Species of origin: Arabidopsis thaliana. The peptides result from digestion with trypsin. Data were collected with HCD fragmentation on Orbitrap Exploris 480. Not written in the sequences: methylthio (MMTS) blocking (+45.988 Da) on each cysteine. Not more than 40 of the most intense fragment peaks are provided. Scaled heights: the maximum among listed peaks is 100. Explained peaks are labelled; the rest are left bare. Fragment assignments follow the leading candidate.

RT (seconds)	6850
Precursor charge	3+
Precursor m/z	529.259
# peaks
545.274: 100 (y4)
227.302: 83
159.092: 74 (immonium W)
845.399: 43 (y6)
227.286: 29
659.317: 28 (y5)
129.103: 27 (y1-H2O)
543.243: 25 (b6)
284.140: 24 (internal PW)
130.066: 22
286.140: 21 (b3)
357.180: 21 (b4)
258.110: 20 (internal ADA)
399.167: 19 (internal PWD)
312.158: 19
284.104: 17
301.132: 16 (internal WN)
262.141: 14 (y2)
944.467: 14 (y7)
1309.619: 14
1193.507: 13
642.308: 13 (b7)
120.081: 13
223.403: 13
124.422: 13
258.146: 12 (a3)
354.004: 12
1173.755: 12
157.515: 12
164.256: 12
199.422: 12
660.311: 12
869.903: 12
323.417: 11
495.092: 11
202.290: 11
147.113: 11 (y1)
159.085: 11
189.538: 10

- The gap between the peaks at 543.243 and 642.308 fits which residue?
  They sit 99.065 apart, and that matches valine (V) (residue mass 99.068).

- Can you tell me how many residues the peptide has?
  Residues: 14.

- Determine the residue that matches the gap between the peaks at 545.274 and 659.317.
  Spacing 114.043 -> asparagine (N), residue mass 114.043.

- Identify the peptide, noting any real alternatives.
  DGLADAVVWNPWDK
Estimated confidence: near certain

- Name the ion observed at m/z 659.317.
  m/z: 659.317 | Ion: y5 | Description: the last 5 residues (NPWDK), charge 1+

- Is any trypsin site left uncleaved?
  No missed cleavages.

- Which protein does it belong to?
  glucose-6-phosphate 1-epimerase (At5g57330, A0A178UC08), residues 238 to 251.